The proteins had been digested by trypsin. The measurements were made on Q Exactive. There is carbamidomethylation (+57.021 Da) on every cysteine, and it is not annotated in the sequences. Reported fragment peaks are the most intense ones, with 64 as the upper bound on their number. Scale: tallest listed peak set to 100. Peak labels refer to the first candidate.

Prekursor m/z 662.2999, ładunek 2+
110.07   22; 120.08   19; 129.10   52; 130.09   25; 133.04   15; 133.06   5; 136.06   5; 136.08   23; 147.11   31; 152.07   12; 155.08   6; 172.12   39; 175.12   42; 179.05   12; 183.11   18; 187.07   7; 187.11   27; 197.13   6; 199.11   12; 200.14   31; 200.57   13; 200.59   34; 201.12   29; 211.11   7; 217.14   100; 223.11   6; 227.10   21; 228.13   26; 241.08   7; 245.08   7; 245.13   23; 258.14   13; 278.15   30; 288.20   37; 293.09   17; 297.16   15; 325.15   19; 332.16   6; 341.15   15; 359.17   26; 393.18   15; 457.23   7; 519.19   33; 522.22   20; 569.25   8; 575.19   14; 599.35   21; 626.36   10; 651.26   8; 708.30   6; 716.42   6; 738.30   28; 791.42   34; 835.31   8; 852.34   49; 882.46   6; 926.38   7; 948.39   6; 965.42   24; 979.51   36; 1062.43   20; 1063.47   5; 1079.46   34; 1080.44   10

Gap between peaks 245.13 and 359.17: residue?
Here the gap is 114.04, a match for asparagine (N) with its residue mass of 114.04.

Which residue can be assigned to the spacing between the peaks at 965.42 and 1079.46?
A difference of 114.04 is observed; it matches asparagine (N), residue mass 114.04.

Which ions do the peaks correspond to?
147.11 y1 +K
278.15 y2 +M
393.18 y3 +D
522.22 y4 +E
651.26 y5 +E
738.30 y6 +S
852.34 y7 +N
965.42 y8 +L
1079.46 y9 +N
245.13 b2 +ML
359.17 b3 +N
129.10 y1-H2O
130.09 y1-NH3
835.31 y7-NH3
948.39 y8-NH3
1062.43 y9-NH3
217.14 a2

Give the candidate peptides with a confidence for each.
MLNLNSEEDMK (confidence 0.99)